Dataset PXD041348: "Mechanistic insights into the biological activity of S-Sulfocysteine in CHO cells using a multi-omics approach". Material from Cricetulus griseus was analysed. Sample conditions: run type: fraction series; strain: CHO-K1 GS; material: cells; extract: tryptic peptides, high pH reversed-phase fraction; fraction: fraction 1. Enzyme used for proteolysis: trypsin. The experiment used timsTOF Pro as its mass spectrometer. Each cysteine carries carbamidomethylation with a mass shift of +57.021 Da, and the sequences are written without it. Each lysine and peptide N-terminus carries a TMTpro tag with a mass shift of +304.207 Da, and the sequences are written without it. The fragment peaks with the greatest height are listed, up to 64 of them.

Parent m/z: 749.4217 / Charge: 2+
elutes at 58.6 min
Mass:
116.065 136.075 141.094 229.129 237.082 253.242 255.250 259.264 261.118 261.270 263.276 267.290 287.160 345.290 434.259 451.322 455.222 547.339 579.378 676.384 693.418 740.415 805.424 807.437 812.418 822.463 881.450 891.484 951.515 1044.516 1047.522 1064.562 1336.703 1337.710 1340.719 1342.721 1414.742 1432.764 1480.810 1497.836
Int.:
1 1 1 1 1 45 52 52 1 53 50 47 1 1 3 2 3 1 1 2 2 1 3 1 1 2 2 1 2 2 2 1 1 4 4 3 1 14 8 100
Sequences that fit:
1) EIEENQK (very likely)
Elemental formula: C52[13C]14H110N12[15N]4O22; Precursor mass error: -2.9 ppm; Matched intensity: 26%; Backbone bonds with an ion: 6 of 6; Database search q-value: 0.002; Measured neutral mass: 1496.829 Da
Marked peaks:
434.26  b1
451.32  y1
547.34  b2
579.38  y2
676.38  b3
693.42  y3
740.42  p-H2O^2+
805.42  b4
822.46  y4
951.52  y5
1047.52  b6
1497.84  p